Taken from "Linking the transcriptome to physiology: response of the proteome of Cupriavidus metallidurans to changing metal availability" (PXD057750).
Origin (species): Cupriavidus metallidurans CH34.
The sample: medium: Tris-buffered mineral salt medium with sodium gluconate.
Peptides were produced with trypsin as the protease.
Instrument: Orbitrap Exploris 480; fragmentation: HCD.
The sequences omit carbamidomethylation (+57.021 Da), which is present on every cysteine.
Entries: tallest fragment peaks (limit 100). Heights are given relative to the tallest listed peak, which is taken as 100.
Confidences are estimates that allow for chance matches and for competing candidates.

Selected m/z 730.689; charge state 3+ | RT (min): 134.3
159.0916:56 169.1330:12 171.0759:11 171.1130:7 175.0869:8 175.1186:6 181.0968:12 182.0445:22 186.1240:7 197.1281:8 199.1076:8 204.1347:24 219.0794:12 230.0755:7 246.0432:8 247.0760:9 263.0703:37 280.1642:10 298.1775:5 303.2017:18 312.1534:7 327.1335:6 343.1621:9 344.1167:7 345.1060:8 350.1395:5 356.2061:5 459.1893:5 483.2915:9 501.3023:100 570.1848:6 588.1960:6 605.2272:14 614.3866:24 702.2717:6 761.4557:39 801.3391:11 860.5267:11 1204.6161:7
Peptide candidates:
  DM[Oxidation]INDPVWNNDVFLPTVGK 99%
Chemical formula: C98H148N24O31S; Calculated monoisotopic mass: 2189.0463 Da; Explained intensity: 78%; Cleavages seen: 10 of 18; Order not fixed by the main ion series: D1-M2, I3-D5, W8-D11, P15-T16, G18-K19
Identified fragments: 204.1347 -> y2 +GK, 303.2017 -> y3 +V, 501.3023 -> y5 +PT, 614.3866 -> y6 +L, 761.4557 -> y7 +F, 860.5267 -> y8 +V, 263.0703 -> b2 +DM[Oxidation], 605.2272 -> b5 +IND, 702.2717 -> b6 +P, 801.3391 -> b7 +V, 186.1240 -> y2-H2O, 483.2915 -> y5-H2O, 312.1534 -> b3-CH4SO, 588.1960 -> b5-NH3, 169.1330 -> internal-PV-CO, 171.1130 -> internal-PT-CO, 181.0968 -> internal-PT-H2O, 197.1281 -> internal-PV, 199.1076 -> internal-PT, 230.0755 -> internal-ND, 280.1642 -> internal-PTV-H2O, 298.1775 -> internal-PTV, 343.1621 -> internal-IND, 159.0916 -> immonium W